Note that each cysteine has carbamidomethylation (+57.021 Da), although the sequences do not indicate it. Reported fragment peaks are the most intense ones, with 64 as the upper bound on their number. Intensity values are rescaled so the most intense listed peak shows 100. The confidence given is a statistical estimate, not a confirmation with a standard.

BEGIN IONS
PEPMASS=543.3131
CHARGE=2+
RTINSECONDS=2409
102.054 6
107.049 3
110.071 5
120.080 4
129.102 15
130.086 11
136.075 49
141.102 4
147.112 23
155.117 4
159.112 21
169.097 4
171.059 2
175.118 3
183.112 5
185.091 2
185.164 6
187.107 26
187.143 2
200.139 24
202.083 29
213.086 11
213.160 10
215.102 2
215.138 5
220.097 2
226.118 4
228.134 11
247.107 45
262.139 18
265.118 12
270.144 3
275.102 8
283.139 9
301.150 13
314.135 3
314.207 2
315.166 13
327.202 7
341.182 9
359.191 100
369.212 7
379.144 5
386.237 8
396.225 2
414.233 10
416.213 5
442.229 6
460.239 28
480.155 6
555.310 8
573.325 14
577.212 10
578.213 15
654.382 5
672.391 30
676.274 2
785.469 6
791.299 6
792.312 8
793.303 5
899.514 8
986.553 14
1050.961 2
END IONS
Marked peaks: y1 147.112, y2 262.139, y3 359.191, y4 460.239, y5 573.325, y6 672.391, y7 785.469, y8 899.514, y9 986.553, b2 187.107, b3 301.150, b4 414.233, y1-18 129.102, y1-17 130.086, y3-18 341.182, y4-18 442.229, y5-18 555.310, y6-18 654.382, b2-18 169.097, b3-18 283.139, b4-18 396.225, a2 159.112, a4 386.237, int(PD-28) 185.091, int(IV-28) 185.164, int(LT-28) 187.143, int(NI-28) 200.139, int(SN) 202.083, int(PD) 213.086, int(IV) 213.160, int(LT) 215.138, int(NI) 228.134, int(TPD) 314.135, int(VLT) 314.207, int(SNI) 315.166, int(NIV) 327.202
Candidate: VSNIVLTPDK (prob. 99%)
PTMs: none
Elemental formula: C48H84N12O16
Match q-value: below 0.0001
Neutral mass: 1084.612 Da
Residues the ladder does not order: none

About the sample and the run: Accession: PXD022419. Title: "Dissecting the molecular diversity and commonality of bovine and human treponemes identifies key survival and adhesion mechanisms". Experimental condition: material: cell pellet. Enzyme: trypsin. MS/MS acquired on Q Exactive.